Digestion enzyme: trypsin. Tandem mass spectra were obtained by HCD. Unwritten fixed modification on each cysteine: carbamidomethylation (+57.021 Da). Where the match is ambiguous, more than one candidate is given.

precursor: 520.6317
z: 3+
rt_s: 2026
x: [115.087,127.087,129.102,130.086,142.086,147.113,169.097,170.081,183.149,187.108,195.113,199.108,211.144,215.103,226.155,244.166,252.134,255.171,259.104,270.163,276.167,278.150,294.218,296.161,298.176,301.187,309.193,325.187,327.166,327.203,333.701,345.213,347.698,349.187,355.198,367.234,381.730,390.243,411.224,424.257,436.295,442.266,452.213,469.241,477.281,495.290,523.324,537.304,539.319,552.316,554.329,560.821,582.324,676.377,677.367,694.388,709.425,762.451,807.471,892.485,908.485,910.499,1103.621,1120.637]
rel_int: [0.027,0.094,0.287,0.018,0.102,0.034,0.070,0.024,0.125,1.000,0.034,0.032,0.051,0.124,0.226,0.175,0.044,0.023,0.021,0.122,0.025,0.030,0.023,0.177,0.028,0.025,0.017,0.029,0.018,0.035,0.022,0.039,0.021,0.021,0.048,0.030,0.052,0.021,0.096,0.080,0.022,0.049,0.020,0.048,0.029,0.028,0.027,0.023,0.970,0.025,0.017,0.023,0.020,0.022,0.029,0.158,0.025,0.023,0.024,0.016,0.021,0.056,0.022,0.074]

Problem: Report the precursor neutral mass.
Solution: M = (m/z − 1.00728) × 3 = 1558.873 Da.

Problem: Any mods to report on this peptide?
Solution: Modifications to report: none.

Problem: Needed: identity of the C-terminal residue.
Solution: K (lysine).

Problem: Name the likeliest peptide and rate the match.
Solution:
#1 DVPKPISNGLPPTPK (99%)

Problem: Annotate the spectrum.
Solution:
m/z 129.102: y1-H2O
m/z 130.086: y1-NH3
m/z 147.113: y1
m/z 183.149: int. PI-CO
m/z 187.108: a2
m/z 195.113: int. PP
m/z 199.108: int. PT
m/z 211.144: int. PI
m/z 215.103: b2
m/z 226.155: y2-H2O
m/z 244.166: y2
m/z 259.104: int. SNG
m/z 270.163: y5++
m/z 278.150: int. PPT-H2O
m/z 296.161: int. PPT
m/z 298.176: int. PIS
m/z 327.203: y3-H2O
m/z 345.213: y3
m/z 424.257: y4-H2O
m/z 436.295: int. PKPI
m/z 442.266: y4
m/z 469.241: int. PISNG
m/z 523.324: int. PKPIS
m/z 537.304: b5
m/z 539.319: y5
m/z 560.821: y11++
m/z 582.324: int. PISNGL
m/z 709.425: y7
m/z 892.485: y9-H2O
m/z 908.485: b9
m/z 910.499: y9
m/z 1120.637: y11

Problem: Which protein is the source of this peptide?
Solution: Mitogen-activated protein kinase kinase kinase kinase 3 (MAP4K3, Q8IVH8), residues 527 to 541.